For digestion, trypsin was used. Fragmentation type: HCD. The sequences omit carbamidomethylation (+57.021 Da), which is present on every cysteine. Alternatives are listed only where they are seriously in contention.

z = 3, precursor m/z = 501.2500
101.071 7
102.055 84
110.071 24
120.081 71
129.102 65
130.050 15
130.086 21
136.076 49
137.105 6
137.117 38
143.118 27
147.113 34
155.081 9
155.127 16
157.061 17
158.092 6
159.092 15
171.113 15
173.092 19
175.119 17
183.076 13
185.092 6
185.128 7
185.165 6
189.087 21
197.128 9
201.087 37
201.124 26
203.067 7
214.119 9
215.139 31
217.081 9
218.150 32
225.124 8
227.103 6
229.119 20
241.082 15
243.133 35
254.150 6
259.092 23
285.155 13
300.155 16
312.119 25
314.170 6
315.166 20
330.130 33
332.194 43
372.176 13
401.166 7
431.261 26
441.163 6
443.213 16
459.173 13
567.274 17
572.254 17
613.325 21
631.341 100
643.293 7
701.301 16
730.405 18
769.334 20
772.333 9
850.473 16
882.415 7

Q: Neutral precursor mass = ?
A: Mass (neutral) 1500.728 Da, computed as (m/z − 1.00728) × 3.

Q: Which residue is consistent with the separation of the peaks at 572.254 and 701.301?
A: Between the peaks lies a gap of 129.047, matching glutamate (E), for which the residue mass is 129.043.

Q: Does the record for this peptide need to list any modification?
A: Yes. What should be reported: deamidation on Q2.

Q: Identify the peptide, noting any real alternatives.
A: {"LQ[Deamidated]EAEEAVEAVNAK": 0.99}

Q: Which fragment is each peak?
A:
- E immonium, 102.055
- y1-18, 129.102
- y1-17, 130.086
- y1, 147.113
- y2-17, 201.124
- a2, 215.139
- y2, 218.150
- b2-18, 225.124
- b2, 243.133
- int AVN, 285.155
- int EAV, 300.155
- int Q[Deamidated]EA-18, 312.119
- y3-17, 315.166
- int Q[Deamidated]EA, 330.130
- y3, 332.194
- b3, 372.176
- int AEEA, 401.166
- y4, 431.261
- b4, 443.213
- int Q[Deamidated]EAE, 459.173
- b5, 572.254
- y6-18, 613.325
- y6, 631.341
- b6, 701.301
- y7, 730.405
- b7, 772.333

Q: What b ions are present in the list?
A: b2, b3, b4, b5, b6 and b7.